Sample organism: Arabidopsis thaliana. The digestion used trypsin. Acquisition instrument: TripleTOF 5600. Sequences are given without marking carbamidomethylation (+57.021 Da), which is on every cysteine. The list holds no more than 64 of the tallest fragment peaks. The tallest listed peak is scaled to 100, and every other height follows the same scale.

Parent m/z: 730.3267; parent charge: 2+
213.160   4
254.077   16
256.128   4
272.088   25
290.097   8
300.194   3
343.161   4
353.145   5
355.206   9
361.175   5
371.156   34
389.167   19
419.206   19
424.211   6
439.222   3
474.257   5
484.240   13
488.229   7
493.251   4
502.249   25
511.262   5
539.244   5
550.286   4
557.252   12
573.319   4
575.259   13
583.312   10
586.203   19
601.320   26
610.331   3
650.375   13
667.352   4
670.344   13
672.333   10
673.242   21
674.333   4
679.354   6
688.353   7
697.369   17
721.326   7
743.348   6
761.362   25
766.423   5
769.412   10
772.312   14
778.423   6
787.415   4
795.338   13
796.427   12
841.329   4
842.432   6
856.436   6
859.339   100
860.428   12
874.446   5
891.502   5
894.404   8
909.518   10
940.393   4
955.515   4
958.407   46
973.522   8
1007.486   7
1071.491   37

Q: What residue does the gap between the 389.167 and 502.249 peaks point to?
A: The gap is 113.082, which matches leucine or isoleucine (L/I), residue mass 113.084.

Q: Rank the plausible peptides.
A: DSSVLVSVSS[Phospho]PM[Oxidation]R
Conf.: almost certain
Alternatives: none

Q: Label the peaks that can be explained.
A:
213.160	internal VL
272.088	b_3-H2O
290.097	b_3
300.194	internal SVL
371.156	b_4-H2O
389.167	b_4
419.206	y_3
474.257	a_5
484.240	b_5-H2O
488.229	y_4-H3PO4
502.249	b_5
575.259	y_5-H3PO4
583.312	b_6-H2O
586.203	y_4
601.320	b_6
670.344	b_7-H2O
673.242	y_5
674.333	y_6-H3PO4
688.353	b_7
721.326	precursor-H2O^2
761.362	y_7-H3PO4
769.412	b_8-H2O
772.312	y_6
787.415	b_8
795.338	y_7-CH4SO
841.329	y_7-H2O
856.436	b_9-H2O
859.339	y_7
860.428	y_8-H3PO4
874.446	b_9
894.404	y_8-CH4SO
940.393	y_8-H2O
958.407	y_8
973.522	y_9-H3PO4
1007.486	y_9-CH4SO
1071.491	y_9